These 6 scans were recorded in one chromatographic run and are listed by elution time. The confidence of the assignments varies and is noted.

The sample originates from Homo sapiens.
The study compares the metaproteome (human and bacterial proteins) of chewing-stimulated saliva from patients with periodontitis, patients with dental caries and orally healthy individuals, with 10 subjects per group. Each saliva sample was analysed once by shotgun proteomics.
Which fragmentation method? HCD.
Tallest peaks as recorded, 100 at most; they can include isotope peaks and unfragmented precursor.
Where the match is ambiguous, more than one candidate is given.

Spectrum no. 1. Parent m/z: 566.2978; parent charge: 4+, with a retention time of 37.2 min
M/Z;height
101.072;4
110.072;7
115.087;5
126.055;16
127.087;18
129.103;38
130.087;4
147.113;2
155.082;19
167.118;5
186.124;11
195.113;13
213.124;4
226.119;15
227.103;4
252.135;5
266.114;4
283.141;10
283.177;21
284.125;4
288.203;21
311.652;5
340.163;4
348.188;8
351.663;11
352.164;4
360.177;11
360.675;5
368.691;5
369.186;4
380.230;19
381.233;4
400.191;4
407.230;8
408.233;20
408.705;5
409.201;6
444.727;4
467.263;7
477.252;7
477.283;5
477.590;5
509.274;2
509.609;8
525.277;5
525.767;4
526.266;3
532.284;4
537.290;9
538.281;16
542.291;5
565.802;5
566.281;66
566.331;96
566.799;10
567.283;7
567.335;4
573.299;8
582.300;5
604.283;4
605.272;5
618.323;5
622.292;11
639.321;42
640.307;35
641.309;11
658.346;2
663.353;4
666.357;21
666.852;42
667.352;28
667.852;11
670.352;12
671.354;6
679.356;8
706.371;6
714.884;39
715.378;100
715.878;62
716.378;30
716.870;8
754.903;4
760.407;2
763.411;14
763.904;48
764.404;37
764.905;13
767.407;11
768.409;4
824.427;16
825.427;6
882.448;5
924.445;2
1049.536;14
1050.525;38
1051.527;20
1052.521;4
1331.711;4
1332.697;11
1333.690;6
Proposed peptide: GGNKPQGPPPPGKPQ[Deamidated]GPPPQGGSK
Probability correct: 0.99
Modified residues: deamidation on Q15 | Mass error: +3.0 ppm | Explained intensity: 63% | Cleavages seen: 14 of 23 | Precursor neutral mass: 2261.162 Da
Marked peaks:
715.378: y15++
715.878: y15++ M+1
763.904: y16++
666.852: y14++
639.321: b7
129.103: y1-H2O
1050.525: y11
764.404: y16++ M+1
716.378: y15++ M+2
667.352: y14++ M+1
283.177: int(PGK)
1051.527: y11 M+1
155.082: int(GP)
380.230: int(PPGK)
127.087: int(GP-CO)
824.427: y9
226.119: int(PQ)
1049.536: b23-H2O++
764.905: y16++ M+2
195.113: int(PP)
670.352: y7
622.292: b7-NH3
667.852: y14++ M+2
360.177: b8-NH3++
767.407: y8
186.124: int(GK)
1332.697: y14
283.141: b6-NH3++
509.609: y16+++
573.299: y6
348.188: y4
477.252: y15+++
706.371: y15-H2O++
825.427: y9 M+1
1333.690: y14 M+1
671.354: y7 M+1
582.300: b6
477.283: int(PPPGK)
360.675: b8-NH3++ M+1
368.691: b8++
618.323: y13++
252.135: int(GPP)
311.652: b7-NH3++
477.590: y15+++ M+1
408.705: b9-NH3++
167.118: int(PP-CO)
1052.521: y11 M+2
768.409: y8 M+1
754.903: y16-H2O++
340.163: b4-NH3
525.767: y11++
101.072: Q immonium
381.233: int(PPGK) M+1
284.125: int(PQ[Deamidated]G)
130.087: y1-NH3
227.103: int(PQ[Deamidated])
526.266: y11++ M+1
147.113: y1
509.274: y21++++

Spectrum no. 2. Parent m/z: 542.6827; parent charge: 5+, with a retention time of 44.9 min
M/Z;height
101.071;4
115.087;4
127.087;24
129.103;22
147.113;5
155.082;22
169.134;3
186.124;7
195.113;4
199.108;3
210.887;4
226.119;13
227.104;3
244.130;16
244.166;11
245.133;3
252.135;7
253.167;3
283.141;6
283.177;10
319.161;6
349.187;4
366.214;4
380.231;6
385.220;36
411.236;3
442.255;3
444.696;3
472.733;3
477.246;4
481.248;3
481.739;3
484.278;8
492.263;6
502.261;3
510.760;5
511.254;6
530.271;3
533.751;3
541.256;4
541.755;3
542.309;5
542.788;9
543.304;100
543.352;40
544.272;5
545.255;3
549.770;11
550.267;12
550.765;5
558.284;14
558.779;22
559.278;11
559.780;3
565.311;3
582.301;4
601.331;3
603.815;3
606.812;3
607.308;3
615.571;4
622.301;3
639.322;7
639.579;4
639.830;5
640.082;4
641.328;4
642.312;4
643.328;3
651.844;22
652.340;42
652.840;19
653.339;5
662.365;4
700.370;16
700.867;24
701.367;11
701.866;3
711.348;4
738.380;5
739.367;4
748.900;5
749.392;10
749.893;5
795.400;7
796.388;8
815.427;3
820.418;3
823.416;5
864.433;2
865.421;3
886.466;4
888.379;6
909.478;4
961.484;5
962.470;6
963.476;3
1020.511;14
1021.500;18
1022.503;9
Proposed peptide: GPPPQGGNKPQGPPPPGKPQGPPPQ[Deamidated]GDK
Probability correct: 0.65
Not ruled out: GPPPQGGNKPQGPPPPGKPQ[Deamidated]GPPPQGDK 0.20; GPPPQGGN[Deamidated]KPQGPPPPGKPQGPPPQGDK 0.05
Precursor neutral mass: 2708.377 Da
Marked peaks (first sequence):
652.340: y13++
127.087: a2
700.867: y14++
129.103: y1-H2O
155.082: b2
652.840: y13++ M+1
1021.500: y10
244.130: y2-H2O
558.284: b12++
550.267: b12-NH3++ M+1
701.367: y14++ M+1
549.770: b12-NH3++
283.177: int(PGK)
749.392: y15++
1022.503: y10 M+1
796.388: y8
252.135: b3
511.254: y10++
319.161: y3
380.231: int(PPGK)
283.141: int(PQG)
653.339: y13++ M+2
749.893: y15++ M+1
147.113: y1
550.765: b12-NH3++ M+2
582.301: int(PQGGNK)
642.312: y6
477.246: b5
349.187: b4
739.367: y7
101.071: Q immonium
545.255: y5
245.133: y2-H2O M+1
815.427: b9-H2O
607.308: b13++ M+1
643.328: y13-H2O++
606.812: b13++
565.311: int(PGKPQG)
411.236: int(KPQG)
701.866: y14++ M+2
603.815: y12++

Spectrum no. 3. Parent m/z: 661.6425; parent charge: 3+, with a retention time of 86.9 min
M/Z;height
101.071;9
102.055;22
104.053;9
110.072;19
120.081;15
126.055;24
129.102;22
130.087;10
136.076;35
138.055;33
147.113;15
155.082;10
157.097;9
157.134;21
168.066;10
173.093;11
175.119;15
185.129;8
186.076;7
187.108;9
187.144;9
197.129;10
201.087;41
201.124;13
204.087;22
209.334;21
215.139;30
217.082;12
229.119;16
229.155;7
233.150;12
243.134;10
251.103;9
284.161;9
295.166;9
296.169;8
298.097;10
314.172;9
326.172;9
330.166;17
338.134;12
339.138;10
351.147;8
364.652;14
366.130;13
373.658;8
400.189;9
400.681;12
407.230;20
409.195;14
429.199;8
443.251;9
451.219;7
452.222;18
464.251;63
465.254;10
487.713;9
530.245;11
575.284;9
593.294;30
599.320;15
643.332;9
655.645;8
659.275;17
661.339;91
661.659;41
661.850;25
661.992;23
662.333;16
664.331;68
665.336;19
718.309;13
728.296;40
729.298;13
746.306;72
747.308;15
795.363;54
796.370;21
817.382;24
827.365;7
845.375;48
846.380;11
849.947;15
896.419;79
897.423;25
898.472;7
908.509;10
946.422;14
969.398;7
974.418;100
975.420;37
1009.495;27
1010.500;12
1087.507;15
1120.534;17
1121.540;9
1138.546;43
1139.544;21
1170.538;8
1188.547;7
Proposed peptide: SGRDENSVELTMAEGPYK
Probability correct: 0.99
Modified residues: none | Mass error: +0.3 ppm | Explained intensity: 61% | Cleavages seen: 11 of 17 | Precursor neutral mass: 1981.906 Da
Marked peaks:
974.418: b9
896.419: y8
746.306: b7
664.331: y6
464.251: y4
845.375: b8
1138.546: y10
201.087: int(AE)
728.296: b7-H2O
975.420: b9 M+1
136.076: Y immonium
215.139: int(LT)
593.294: y5
1009.495: y9
897.423: y8 M+1
817.382: a8
129.102: y1-H2O
102.055: E immonium
1139.544: y10 M+1
407.230: y3
665.336: y6 M+1
1120.534: y10-H2O
659.275: b6
229.119: int(VE)
147.113: y1
747.308: b7 M+1
1087.507: b10
946.422: a9
364.652: b7-H2O++
718.309: a7
201.124: int(VE-CO)
729.298: b7-H2O M+1
1010.500: y9 M+1
846.380: b8 M+1
173.093: int(AE-CO)
243.134: int(EL)
197.129: int(LT-H2O)
130.087: y1-NH3
465.254: y4 M+1
155.082: int(GP)
187.144: int(LT-CO)
1121.540: y10-H2O M+1
487.713: b9++
443.251: int(VELT)
104.053: M immonium
187.108: int(SV)
575.284: y5-H2O
373.658: b7++
1170.538: b11-H2O
655.645: precursor-H2O+++
827.365: b8-H2O
1188.547: b11

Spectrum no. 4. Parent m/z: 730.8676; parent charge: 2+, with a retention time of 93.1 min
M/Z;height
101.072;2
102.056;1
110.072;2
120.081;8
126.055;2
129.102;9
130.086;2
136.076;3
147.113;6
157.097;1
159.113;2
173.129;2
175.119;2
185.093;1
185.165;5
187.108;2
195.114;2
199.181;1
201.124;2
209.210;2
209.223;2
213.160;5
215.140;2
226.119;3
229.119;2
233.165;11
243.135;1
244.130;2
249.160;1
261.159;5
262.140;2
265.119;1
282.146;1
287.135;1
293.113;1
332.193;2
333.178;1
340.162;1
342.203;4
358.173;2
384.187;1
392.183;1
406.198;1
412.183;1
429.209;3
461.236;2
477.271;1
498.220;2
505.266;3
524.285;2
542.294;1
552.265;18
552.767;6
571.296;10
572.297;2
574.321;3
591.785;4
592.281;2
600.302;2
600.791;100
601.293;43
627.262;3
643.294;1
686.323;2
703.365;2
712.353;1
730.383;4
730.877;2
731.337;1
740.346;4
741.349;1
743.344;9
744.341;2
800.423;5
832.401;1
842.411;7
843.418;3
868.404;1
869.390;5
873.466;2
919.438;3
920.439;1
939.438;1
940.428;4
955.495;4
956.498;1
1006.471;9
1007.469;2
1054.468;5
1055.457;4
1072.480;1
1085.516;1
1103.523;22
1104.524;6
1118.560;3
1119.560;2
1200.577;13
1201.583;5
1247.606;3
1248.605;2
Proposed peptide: LFPPSSEELQAN[Deamidated]K
Probability correct: 0.99
Modified residues: deamidation on N12 | Mass error: +0.8 ppm | Explained intensity: 67% | Cleavages seen: 11 of 12 | Precursor neutral mass: 1459.721 Da
Marked peaks:
600.791: y11++
601.293: y11++ M+1
1103.523: y10
552.265: y10++
1200.577: y11
233.165: a2
129.102: y1-H2O
1006.471: y9
120.081: F immonium
147.113: y1
1104.524: y10 M+1
552.767: y10++ M+1
1201.583: y11 M+1
261.159: b2
591.785: y11-H2O++
919.438: y8
627.262: int(PPSSEE)
574.321: y5
130.086: y1-NH3
262.140: y2
101.072: Q immonium
592.281: y11-H2O++ M+1
1007.469: y9 M+1
703.365: y6
461.236: y4
195.114: int(PP)
215.140: int(EL-CO)
498.220: int(PPSSE)
524.285: b5-H2O
244.130: y2-H2O
243.135: int(EL)
185.093: int(PS)
282.146: int(PPS)
333.178: y3
832.401: y7
643.294: int(PSSEEL)
920.439: y8 M+1
1085.516: y10-H2O
102.056: E immonium
157.097: int(PS-CO)
542.294: b5

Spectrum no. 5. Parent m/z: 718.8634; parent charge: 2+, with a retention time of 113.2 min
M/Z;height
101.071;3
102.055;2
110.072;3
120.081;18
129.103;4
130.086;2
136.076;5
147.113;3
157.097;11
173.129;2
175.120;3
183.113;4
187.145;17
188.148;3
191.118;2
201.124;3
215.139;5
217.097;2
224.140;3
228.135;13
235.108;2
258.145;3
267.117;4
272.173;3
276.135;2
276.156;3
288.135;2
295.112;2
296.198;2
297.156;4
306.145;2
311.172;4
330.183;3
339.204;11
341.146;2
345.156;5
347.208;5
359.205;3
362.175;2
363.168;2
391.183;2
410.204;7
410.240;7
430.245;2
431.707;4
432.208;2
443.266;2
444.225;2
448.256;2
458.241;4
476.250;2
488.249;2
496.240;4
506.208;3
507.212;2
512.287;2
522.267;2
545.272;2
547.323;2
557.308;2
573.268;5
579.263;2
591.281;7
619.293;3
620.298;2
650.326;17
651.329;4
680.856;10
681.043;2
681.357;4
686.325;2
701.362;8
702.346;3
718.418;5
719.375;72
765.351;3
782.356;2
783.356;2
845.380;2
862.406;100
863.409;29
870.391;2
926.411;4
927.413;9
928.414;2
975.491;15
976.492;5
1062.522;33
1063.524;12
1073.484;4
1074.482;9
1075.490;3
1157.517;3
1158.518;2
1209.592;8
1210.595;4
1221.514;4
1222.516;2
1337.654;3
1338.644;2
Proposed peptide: VGAFSLPDQYSPR
Probability correct: 0.99
Modified residues: none | Mass error: +1.9 ppm | Explained intensity: 53% | Cleavages seen: 12 of 12 | Precursor neutral mass: 1435.712 Da
Marked peaks:
862.406: y7
1062.522: y9
863.409: y7 M+1
120.081: F immonium
650.326: y5
975.491: y8
228.135: b3
1063.524: y9 M+1
157.097: b2
1209.592: y10
136.076: Y immonium
976.492: y8 M+1
129.103: a2
431.707: y7++
183.113: int(SL-H2O)
651.329: y5 M+1
1210.595: y10 M+1
1337.654: y12
272.173: y2
765.351: y6
359.205: y3
201.124: int(SL)
175.120: y1
101.071: Q immonium
235.108: int(FS)
173.129: int(SL-CO)
306.145: int(AFS)
288.135: int(AFS-H2O)
341.146: int(PDQ)
522.267: y4
276.135: int(GAF)
557.308: b6-H2O
845.380: y7-NH3
363.168: int(GAFS)
432.208: y7++ M+1
217.097: int(FS-H2O)
488.249: y8++
444.225: b5-H2O
Another precursor seems to contribute: TLM[Oxidation]FGSYLDDEK [z=2] - y1 147.113, b2 215.139, y2 276.156, b3 362.175, y3 391.183, y4 506.208, y5 619.293, y6 782.356, y8 926.411, y9 1073.484

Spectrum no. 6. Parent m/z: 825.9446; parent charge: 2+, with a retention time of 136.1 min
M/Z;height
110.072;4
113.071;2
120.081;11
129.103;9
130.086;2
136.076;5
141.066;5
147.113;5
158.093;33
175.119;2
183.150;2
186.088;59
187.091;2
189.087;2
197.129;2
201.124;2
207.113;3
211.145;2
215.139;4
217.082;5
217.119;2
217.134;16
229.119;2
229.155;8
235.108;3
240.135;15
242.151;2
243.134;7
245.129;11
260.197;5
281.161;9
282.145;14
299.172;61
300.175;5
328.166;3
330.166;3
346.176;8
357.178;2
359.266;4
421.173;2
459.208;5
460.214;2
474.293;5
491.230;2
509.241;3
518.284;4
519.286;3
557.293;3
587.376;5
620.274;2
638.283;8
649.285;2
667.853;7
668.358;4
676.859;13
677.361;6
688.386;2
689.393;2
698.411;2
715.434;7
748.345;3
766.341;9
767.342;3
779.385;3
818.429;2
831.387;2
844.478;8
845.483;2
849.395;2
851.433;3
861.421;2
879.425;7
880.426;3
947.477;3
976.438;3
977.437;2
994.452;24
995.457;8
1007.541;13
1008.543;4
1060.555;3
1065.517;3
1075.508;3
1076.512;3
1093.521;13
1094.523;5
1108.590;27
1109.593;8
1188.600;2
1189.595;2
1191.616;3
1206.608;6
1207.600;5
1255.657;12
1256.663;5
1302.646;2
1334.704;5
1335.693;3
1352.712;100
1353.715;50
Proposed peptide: NAIPFTYEQLDVLK
Probability correct: 0.99
Modified residues: none | Mass error: +4.9 ppm | Explained intensity: 73% | Cleavages seen: 12 of 13 | Precursor neutral mass: 1649.875 Da
Marked peaks:
1352.712: y11
299.172: b3
186.088: b2
1353.715: y11 M+1
158.093: a2
1108.590: y9
217.134: int(PF-CO)
282.145: b3-NH3
1007.541: y8
676.859: y11++
1255.657: y10
120.081: F immonium
245.129: int(PF)
281.161: b3-H2O
766.341: int(PFTYEQ)
129.103: y1-H2O
346.176: int(PFT)
844.478: y7
1109.593: y9 M+1
638.283: int(PFTYE)
715.434: y6
667.853: y11-H2O++
677.361: y11++ M+1
587.376: y5
1256.663: y10 M+1
300.175: b3 M+1
136.076: Y immonium
147.113: y1
260.197: y2
474.293: y4
1334.704: y11-H2O
668.358: y11-H2O++ M+1
1008.543: y8 M+1
359.266: y3
767.342: int(PFTYEQ) M+1
509.241: int(PFTY)
328.166: int(PFT-H2O)
130.086: y1-NH3
845.483: y7 M+1
187.091: b2 M+1
357.178: int(QLD)
421.173: int(YEQ)
201.124: int(LD-CO)
229.119: int(LD)
698.411: y6-NH3
242.151: int(QL)
211.145: int(IP)
183.150: int(IP-CO)
Another precursor seems to contribute: TDLEMQIEGLKEEL [z=2] - b2 217.082, b3 330.166, b4 459.208, y4 518.284, y6 688.386, b7 831.387